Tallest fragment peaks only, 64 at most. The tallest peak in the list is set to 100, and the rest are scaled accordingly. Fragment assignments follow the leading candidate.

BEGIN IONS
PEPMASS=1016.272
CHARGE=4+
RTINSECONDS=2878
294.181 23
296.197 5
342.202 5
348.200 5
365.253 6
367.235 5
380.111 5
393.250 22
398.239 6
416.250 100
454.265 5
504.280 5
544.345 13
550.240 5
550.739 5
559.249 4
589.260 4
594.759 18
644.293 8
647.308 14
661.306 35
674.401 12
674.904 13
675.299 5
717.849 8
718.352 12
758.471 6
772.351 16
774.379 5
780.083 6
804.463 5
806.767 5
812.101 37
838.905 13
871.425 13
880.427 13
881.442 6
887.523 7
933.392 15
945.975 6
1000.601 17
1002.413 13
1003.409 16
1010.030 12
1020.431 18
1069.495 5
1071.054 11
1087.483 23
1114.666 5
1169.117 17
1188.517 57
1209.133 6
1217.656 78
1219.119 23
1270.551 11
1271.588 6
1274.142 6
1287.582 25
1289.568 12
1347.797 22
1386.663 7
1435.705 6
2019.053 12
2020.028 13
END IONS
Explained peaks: 416.25 is y4, 544.35 is y5 +K, 758.47 is y7 +TL, 887.52 is y8 +E, 1000.60 is y9 +L, 1347.80 is y12 +PHI, 674.40 is y12(2+), 1071.05 is y19(2+), 1169.12 is y21(2+) +PV, 1217.66 is y22(2+) +P, 812.10 is y22(3+), 589.26 is b6, 933.39 is b9 +TNE, 1020.43 is b10 +S, 1188.52 is b12 +PA, 1287.58 is b13 +V, 1386.66 is b14 +V, 398.24 is y4-18, 1209.13 is y22-17(2+), 1002.41 is b10-18, 1003.41 is b10-17, 1270.55 is b13-17, 294.18 is PPV internal, 296.20 is PVV internal, 342.20 is VLE internal, 348.20 is PHI internal, 367.24 is PAVV internal, 380.11 is SM(+31.99)E internal, 393.25 is PPVV internal, 675.30 is PVVSM(+31.99)E internal, 674.90 is y12(2+) 13C
Proposed peptide: AFGPSETNESPAVVLEPPVVSM(+31.99)EVSEPHILETLKPATK
Posterior probability: 0.35
Lower-ranked matches: none of these 0.65

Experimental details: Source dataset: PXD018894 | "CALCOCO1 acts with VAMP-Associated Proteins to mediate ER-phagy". Taxonomy: Homo sapiens. Peptides were generated by digestion with trypsin. Spectra were acquired by HCD fragmentation; the instrument was Q Exactive.